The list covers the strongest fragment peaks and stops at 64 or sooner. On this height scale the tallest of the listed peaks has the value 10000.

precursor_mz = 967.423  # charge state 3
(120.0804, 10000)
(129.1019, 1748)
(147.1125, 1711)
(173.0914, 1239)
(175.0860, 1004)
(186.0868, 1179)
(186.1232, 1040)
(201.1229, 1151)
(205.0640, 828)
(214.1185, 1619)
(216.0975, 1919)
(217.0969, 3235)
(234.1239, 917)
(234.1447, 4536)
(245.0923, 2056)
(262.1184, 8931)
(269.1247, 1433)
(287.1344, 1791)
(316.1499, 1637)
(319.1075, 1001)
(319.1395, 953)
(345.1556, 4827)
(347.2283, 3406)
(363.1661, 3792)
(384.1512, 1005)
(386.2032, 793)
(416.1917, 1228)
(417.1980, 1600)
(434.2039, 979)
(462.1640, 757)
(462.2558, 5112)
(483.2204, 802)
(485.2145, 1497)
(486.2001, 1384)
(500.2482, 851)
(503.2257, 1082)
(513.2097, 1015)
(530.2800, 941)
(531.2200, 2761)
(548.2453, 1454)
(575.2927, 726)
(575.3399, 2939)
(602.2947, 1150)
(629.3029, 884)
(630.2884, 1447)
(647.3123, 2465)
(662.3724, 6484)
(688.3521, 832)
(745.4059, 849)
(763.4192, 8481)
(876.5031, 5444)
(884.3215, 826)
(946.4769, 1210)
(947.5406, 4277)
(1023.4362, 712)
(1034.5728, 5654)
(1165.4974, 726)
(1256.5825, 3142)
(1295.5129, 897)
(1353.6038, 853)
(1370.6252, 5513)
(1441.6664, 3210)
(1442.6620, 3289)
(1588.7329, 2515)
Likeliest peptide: FNTANVTDMNGM[Oxidation]FANC[Cysteinyl]SALTSLDLSK
Estimated probability: 70%
Other candidates: FNTANVTDM[Oxidation]NGMFANC[Cysteinyl]SALTSLDLSK, probability 20%
Positional isomers that this scan does not fully resolve.
Neutral mass: 2899.247 Da
Assigned peaks (first sequence):
120.0804,imm. F
129.1019,y1-H2O
147.1125,y1
173.0914,int. TA
186.0868,int. AN
186.1232,int. NV-CO
201.1229,int. VT
205.0640,int. GM[Oxidation]
214.1185,int. NV
216.0975,int. NT
234.1239,a2
234.1447,y2
245.0923,b2-NH3
262.1184,b2
269.1247,int. NTA-H2O
287.1344,int. NTA
316.1499,int. VTD
319.1075,int. NGM[Oxidation]
345.1556,b3-H2O
347.2283,y3
363.1661,b3
386.2032,int. TANV
416.1917,b4-H2O
417.1980,int. TSLD
434.2039,b4
462.1640,int. TDMN
462.2558,y4
531.2200,b5-NH3
548.2453,b5
575.3399,y5
629.3029,b6-H2O
630.2884,b6-NH3
647.3123,b6
662.3724,y6
745.4059,y7-H2O
763.4192,y7
876.5031,y8
947.5406,y9
1034.5728,y10
1165.4974,b11
1256.5825,y11
1295.5129,b12-NH3
1353.6038,y12-NH3
1370.6252,y12
1441.6664,y13
1442.6620,y13 isotope
1588.7329,y14

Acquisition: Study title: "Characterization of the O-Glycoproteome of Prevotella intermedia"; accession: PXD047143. Material from Prevotella intermedia ATCC 25611 = DSM 20706 was analysed. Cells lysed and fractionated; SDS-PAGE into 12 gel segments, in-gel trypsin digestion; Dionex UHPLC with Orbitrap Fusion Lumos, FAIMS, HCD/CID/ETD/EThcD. Conditions of this sample: strain: ATCC 25611. Cleavage enzyme: trypsin. Acquisition was done on Orbitrap Fusion Lumos.